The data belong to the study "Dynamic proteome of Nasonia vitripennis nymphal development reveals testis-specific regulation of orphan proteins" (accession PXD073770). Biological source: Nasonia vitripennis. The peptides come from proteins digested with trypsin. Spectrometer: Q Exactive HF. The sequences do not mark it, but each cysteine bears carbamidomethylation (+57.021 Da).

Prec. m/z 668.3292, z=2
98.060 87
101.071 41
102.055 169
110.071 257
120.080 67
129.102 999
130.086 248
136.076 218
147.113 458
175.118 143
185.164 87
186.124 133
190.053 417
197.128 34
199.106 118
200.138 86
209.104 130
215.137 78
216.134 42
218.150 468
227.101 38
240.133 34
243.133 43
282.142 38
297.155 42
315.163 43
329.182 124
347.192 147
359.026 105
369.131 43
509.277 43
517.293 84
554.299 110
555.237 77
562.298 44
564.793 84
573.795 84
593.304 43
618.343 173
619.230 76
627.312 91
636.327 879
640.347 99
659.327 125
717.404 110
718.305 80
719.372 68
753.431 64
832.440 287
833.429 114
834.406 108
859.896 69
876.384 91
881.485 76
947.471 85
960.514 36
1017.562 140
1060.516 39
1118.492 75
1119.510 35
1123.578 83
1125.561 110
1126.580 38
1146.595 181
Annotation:
147.113	y1 +K
218.150	y2 +A
347.192	y3 +E
517.293	y5 +GI
618.343	y6 +T
717.404	y7 +V
832.440	y8 +D
1017.562	y10 +GK
509.277	y10 2+
1146.595	y11 +E
573.795	y11 2+
190.053	b1 +(+42.01)-M(+15.99)
619.230	b5
718.305	b6 +V
876.384	b8 +TG
1118.492	b10 +IE
129.102	y1-H2O
130.086	y1-NH3
200.138	y2-H2O
329.182	y3-H2O
564.793	y11-H2O 2+
555.237	b5-CH4SO
636.327	precursor-CH4SO 2+
659.327	precursor-H2O 2+
297.155	internal-EGK-H2O
315.163	internal-EGK
102.055	Imm-E
Top candidate: (+42.01)-M(+15.99)EGKDVTGIEAK [confident, 99%]
Modifications: acetylation on the N-terminus and oxidation on M1
Elemental formula: C55H94N14O22S
Calculated mass: 1334.6388 Da
Precursor error: +3.8 ppm
Share of listed intensity explained: 66%
Bonds covered: 10 of 11